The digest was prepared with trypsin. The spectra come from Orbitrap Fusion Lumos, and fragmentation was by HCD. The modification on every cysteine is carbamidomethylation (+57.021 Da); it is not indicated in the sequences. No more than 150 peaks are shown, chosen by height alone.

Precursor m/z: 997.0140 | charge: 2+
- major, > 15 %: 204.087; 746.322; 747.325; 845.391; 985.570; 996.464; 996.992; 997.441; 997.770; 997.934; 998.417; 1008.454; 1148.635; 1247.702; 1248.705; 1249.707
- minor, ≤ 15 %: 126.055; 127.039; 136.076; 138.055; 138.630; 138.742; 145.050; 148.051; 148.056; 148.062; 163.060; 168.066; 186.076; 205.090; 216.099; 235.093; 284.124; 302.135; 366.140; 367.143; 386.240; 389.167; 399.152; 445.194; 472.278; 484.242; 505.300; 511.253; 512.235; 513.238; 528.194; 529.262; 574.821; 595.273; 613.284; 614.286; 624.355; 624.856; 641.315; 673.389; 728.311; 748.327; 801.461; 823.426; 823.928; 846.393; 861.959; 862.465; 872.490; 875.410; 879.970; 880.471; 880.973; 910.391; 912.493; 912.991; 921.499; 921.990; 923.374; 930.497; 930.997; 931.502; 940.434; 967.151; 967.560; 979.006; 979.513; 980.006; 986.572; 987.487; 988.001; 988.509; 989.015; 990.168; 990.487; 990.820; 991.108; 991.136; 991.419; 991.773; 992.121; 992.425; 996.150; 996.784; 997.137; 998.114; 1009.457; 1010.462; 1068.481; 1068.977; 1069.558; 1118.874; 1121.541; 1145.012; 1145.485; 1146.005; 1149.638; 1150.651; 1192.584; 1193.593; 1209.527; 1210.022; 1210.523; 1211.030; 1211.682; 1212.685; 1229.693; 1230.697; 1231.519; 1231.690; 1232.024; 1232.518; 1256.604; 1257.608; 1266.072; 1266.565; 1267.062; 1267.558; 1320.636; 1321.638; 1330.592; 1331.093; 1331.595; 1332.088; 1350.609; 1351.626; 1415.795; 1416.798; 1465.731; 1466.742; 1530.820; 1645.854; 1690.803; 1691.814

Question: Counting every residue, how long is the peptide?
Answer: Residues: 19.

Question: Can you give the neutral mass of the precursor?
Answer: 1992.013 Da. Working: subtract the proton mass 1.00728 from the m/z, then multiply by 2.

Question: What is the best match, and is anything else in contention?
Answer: KGSITSVQAIYVPADDLTD
Confidence in the match: near certain, 99%

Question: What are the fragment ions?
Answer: y2 at 235.093 | y7 at 746.322 | y8 at 845.391 | y9 at 1008.454 | y10 at 1121.541 | y11 at 1192.584 | y12 at 1320.636 | b4 at 386.240 | b7 at 673.389 | b9 at 872.490 | b10 at 985.570 | b11 at 1148.635 | b11++ at 574.821 | b12 at 1247.702 | b12++ at 624.355 | b14 at 1415.795 | b15 at 1530.820 | b16 at 1645.854 | b16++ at 823.426 | b17++ at 879.970 | b18++ at 930.497 | y4-H2O at 445.194 | y7-H2O at 728.311 | b10-H2O at 967.560 | b12-H2O at 1229.693 | precursor-H2O++ at 988.001 | PAD internal at 284.124 | PADD internal at 399.152 | PADDL internal at 512.235 | PADDLT internal at 613.284 | Imm-Y at 136.076 | PADDL internal isotope at 513.238 | PADDLT internal isotope at 614.286 | b12++ isotope at 624.856 | y7 isotope at 747.325 | y7 2nd isotope at 748.327 | b16++ isotope at 823.928 | y8 isotope at 846.393 | b17++ isotope at 880.471 | b17++ 2nd isotope at 880.973 | b18++ isotope at 930.997 | b18++ 2nd isotope at 931.502 | b10 isotope at 986.572 | precursor-H2O++ isotope at 988.509 | precursor-H2O++ 2nd isotope at 989.015 | y9 isotope at 1009.457 | y9 2nd isotope at 1010.462 | b11 isotope at 1149.638 | b11 2nd isotope at 1150.651 | y11 isotope at 1193.593 | b12-H2O isotope at 1230.697 | b12-H2O 2nd isotope at 1231.690 | b12 isotope at 1248.705 | b12 2nd isotope at 1249.707 | y12 isotope at 1321.638 | b14 isotope at 1416.798

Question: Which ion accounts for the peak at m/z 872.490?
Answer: mz=872.490; ion=b9; description=the first 9 residues (KGSITSVQA), charge 1+